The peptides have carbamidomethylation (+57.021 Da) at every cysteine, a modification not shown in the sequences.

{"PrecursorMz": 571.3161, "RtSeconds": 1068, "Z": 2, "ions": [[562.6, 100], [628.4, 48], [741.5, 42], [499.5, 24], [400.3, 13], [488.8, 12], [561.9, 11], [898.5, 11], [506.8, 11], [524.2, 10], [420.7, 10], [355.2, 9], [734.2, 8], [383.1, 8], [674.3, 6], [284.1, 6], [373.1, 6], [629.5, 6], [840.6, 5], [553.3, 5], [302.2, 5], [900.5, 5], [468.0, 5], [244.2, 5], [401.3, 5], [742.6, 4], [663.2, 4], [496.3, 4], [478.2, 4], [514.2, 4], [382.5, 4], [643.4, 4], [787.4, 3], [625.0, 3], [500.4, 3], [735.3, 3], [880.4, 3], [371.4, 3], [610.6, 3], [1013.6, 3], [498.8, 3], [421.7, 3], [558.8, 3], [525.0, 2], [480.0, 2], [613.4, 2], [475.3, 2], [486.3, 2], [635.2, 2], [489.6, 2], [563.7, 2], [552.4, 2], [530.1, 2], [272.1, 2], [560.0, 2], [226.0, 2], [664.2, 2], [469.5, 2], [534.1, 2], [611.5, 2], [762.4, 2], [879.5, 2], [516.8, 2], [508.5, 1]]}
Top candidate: EGDVIEVRPK [99%]
Theoretical neutral mass: 1140.6139 Da
Bond coverage: 7 of 9
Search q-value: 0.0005
Source protein: Small ribosomal subunit protein uS4 (rpsD, A0A1F2PLW5)
Protein positions: 142-151
Taxon: Acetobacterium wieringae
Order taken from the database: G2-D3, P9-K10
Explained peaks: y2 (244.2) | b3-18 (284.1) | b3 (302.2) | y6^2 (371.4) | y3 (400.3) | y7^2 (420.7) | a5 (486.3) | b5-18 (496.3) | y4 (499.5) | y4 M+1 (500.4) | y9^2 (506.8) | b5 (514.2) | precursor-18^2 (562.6) | y5 (628.4) | y5 M+1 (629.5) | b6 (643.4) | y6 (741.5) | y7 (840.6) | b8 (898.5)

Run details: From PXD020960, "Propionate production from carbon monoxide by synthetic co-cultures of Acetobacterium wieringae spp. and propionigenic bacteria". The study's record names Acetobacterium wieringae and Anaerotignum neopropionicum DSM 3847. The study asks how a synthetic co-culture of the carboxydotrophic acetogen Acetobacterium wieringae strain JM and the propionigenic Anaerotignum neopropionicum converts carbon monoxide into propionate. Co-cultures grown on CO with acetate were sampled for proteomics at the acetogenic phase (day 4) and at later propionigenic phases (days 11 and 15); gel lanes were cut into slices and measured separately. Experimental condition: strain: Acetobacterium wieringae strain JM + Anaerotignum neopropionicum DSM 3847; material: cell pellet; treatment: carbon monoxide with 20 mM acetate; medium: basal medium with 1 mM formate, 0.1 g/L yeast extract, 20 mM acetate, CO/N2/CO2 (50:30:20) headspace; time: day 15; extract: SDS lysate, in-gel trypsin digest; fraction: gel slice 3. Digestion protease: trypsin. Note that the data were acquired on LTQ Orbitrap with CID fragmentation. Fragments were measured at unit resolution, so match them within 0.5 m/z.